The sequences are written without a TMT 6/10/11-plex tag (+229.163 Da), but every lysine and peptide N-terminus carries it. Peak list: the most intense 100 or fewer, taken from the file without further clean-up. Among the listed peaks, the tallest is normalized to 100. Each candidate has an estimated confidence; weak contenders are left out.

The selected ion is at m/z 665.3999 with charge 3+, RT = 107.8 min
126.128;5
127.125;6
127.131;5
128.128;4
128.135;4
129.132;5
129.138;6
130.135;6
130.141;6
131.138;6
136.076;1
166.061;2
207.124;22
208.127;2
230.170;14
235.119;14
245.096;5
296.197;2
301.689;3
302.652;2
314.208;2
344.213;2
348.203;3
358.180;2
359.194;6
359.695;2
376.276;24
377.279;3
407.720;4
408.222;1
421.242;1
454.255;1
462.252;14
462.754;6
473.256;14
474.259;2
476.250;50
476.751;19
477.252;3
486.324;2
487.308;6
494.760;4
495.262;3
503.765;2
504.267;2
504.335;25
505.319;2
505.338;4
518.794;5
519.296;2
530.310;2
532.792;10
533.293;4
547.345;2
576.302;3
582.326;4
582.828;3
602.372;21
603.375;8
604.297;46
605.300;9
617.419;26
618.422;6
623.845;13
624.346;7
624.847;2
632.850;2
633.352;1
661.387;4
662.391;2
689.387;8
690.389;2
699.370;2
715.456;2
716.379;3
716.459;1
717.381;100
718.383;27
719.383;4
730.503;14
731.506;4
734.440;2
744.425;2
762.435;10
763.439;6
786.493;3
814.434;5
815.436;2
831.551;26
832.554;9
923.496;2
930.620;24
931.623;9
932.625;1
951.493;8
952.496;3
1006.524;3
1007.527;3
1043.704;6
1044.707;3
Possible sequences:
1. NEMIPHIVTLLQK [0.99]
PTMs: only the fixed ones | Monoisotopic mass: 1993.1800 Da | Error: -1.1 ppm | Explained intensity: 82% | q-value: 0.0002 | Source protein: Unconventional myosin ID (Myo31DF, Q23978) | Location: 690-702 | Neutral mass: 1993.178 Da
Ion assignments: 717.38 (b4) | 476.25 (b6²⁺) | 604.30 (b3) | 718.38 (b4 iso1) | 831.55 (y5) | 617.42 (y3) | 504.34 (y2) | 930.62 (y6) | 376.28 (y1) | 207.12 (int. PH-CO) | 476.75 (b6²⁺ iso1) | 235.12 (int. PH) | 230.17 (intact tag) | 473.26 (b2) | 730.50 (y4) | 623.85 (b9-H2O²⁺) | 532.79 (b7²⁺) | 605.30 (b3 iso1) | 931.62 (y6 iso1) | 832.55 (y5 iso1) | 689.39 (b10²⁺) | 951.49 (b6) | 624.35 (b9-H2O²⁺ iso1) | 1043.70 (y7) | 131.14 (reporter ion) | 130.14 (reporter ion) | 130.14 (reporter ion) | 618.42 (y3 iso1) | 129.14 (reporter ion) | 127.13 (reporter ion) | 487.31 (y2-NH3) | 129.13 (reporter ion) | 127.13 (reporter ion) | 126.13 (reporter ion) | 814.43 (b5) | 533.29 (b7²⁺ iso1) | 128.13 (reporter ion) | 582.33 (b8²⁺) | 128.14 (reporter ion) | 731.51 (y4 iso1) | 505.34 (y2 iso1) | 719.38 (b4 iso2) | 348.20 (int. IPH) | 377.28 (y1 iso1) | 952.50 (b6 iso1) | 477.25 (b6²⁺ iso2) | 1044.71 (y7 iso1) | 576.30 (a3) | 582.83 (b8²⁺ iso1) | 296.20 (int. IVT-H2O) | 632.85 (b9²⁺) | 474.26 (b2 iso1) | 486.32 (y2-H2O) | 923.50 (a6) | 208.13 (int. PH-CO iso1) | 699.37 (b4-H2O) | 314.21 (int. IVT) | 815.44 (b5 iso1) | 344.21 (b1) | 624.85 (b9-H2O²⁺ iso2) | 633.35 (b9²⁺ iso1) | 932.63 (y6 iso2)

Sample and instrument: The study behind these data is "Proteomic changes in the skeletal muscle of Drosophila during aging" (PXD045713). Source species: Drosophila melanogaster. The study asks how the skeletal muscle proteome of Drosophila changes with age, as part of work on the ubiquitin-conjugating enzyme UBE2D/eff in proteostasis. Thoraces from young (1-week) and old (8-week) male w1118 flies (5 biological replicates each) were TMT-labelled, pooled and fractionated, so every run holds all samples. Sample conditions: run type: fraction series; strain: w1118; material: thorax (skeletal muscle), male; mixed conditions: age 1 week and 8 weeks; fraction: 14. The enzyme used for digestion was trypsin. Run on Orbitrap Fusion, fragmented with HCD.